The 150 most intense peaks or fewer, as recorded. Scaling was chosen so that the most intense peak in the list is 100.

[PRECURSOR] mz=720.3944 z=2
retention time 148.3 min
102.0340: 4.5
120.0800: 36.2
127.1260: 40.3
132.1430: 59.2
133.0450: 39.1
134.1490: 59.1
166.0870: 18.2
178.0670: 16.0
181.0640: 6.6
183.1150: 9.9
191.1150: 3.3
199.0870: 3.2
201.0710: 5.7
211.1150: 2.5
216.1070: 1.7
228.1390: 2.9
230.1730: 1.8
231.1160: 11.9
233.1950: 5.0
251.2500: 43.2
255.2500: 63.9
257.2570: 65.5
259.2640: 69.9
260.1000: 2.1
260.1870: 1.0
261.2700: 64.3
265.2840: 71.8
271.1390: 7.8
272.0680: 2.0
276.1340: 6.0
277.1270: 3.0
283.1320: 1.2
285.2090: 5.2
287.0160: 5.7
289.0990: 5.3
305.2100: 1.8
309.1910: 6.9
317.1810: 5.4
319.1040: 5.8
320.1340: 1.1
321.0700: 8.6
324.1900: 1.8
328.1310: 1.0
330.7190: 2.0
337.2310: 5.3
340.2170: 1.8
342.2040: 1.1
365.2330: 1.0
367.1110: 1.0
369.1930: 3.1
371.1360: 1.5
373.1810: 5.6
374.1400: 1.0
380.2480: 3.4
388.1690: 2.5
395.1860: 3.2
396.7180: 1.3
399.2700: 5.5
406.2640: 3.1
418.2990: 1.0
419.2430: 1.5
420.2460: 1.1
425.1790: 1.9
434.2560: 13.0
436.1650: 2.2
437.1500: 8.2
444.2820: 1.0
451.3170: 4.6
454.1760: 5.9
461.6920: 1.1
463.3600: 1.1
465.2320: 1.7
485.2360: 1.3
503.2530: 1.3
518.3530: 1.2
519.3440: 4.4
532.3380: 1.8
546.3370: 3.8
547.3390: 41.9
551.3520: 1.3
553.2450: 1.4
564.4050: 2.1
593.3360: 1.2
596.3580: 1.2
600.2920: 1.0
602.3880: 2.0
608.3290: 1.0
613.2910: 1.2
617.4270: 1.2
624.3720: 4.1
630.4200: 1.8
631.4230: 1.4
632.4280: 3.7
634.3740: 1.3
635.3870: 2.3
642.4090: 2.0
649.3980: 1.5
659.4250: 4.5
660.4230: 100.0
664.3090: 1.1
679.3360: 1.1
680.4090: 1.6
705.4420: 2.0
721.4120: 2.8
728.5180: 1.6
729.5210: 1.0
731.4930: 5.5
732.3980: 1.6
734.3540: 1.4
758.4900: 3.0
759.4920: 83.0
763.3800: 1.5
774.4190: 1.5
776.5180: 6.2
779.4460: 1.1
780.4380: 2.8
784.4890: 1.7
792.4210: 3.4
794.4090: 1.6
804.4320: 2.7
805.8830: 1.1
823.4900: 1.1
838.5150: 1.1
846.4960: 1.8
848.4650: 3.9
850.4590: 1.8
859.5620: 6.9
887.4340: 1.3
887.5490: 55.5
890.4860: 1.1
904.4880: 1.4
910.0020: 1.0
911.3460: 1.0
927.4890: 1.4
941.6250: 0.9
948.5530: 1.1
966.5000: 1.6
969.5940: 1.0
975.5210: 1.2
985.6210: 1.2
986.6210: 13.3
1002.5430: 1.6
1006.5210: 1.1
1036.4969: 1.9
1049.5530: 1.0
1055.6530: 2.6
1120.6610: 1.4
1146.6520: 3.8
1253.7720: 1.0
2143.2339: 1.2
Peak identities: 120.0800 -> imm. F, 127.1260 -> reporter, 132.1430 -> reporter, 134.1490 -> reporter, 166.0870 -> y1, 276.1340 -> y2-H2O, 406.2640 -> a1, 434.2560 -> b1, 436.1650 -> y3-H2O, 437.1500 -> y3-NH3, 454.1760 -> y3, 519.3440 -> a2, 547.3390 -> b2, 553.2450 -> y4, 632.4280 -> a3, 642.4090 -> b3-H2O, 660.4230 -> b3, 731.4930 -> a4, 759.4920 -> b4, 859.5620 -> a5, 887.5490 -> b5, 969.5940 -> b6-NH3, 986.6210 -> b6, 1146.6520 -> b7
Proposed peptides:
1) (+304.21)-ELLVQVC(+57.02)QF | 0.99
Mods: a TMTpro tag on the N-terminus and carbamidomethylation on C7
Molecular formula: C59[13C]7H107N13[15N]2O18S
Monoisotopic mass: 1438.7815 Da
Explained intensity: 44%
Backbone bonds with an ion: 8 of 8
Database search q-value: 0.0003
Source protein: Propionate--CoA ligase (Acss2, A0A9J7G9H9)
Protein's organism: Cricetulus griseus
Stretches of unproven order: none

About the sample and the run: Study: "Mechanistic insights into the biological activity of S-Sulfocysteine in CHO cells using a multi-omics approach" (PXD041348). Biological source: Cricetulus griseus. Recorded for this sample: run type: fraction series; strain: CHO-K1 GS; material: cells; extract: tryptic peptides, high pH reversed-phase fraction; fraction: fraction 3. Proteolysis: trypsin. Run on timsTOF Pro.